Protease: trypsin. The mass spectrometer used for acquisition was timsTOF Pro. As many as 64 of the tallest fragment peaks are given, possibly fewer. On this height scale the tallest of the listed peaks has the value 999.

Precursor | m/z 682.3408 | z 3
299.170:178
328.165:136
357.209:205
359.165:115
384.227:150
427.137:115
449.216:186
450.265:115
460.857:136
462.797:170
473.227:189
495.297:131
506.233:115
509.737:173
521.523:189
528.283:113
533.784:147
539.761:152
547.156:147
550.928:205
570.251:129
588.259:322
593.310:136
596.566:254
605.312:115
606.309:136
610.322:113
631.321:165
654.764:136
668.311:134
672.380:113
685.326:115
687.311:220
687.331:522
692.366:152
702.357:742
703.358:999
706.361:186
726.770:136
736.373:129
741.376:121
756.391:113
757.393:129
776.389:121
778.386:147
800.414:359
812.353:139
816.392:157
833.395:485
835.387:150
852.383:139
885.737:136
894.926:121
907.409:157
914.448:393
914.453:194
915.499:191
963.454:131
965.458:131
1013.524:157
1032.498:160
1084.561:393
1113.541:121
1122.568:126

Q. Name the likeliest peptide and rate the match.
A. GKGDETVLNVAQMPVMNNK
Certainty: 99%

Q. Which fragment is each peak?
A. 702.357 -> y6, 687.331 -> b7, 833.395 -> y7, 1084.561 -> b11, 800.414 -> b8, 588.259 -> b6, 914.453 -> b9, 449.216 -> b9-NH3++, 299.170 -> int VAQ, 1032.498 -> y9, 1013.524 -> b10, 533.784 -> b11-H2O++, 328.165 -> int MPV, 570.251 -> b6-H2O, 506.233 -> y4, 605.312 -> y5, 685.326 -> y6-NH3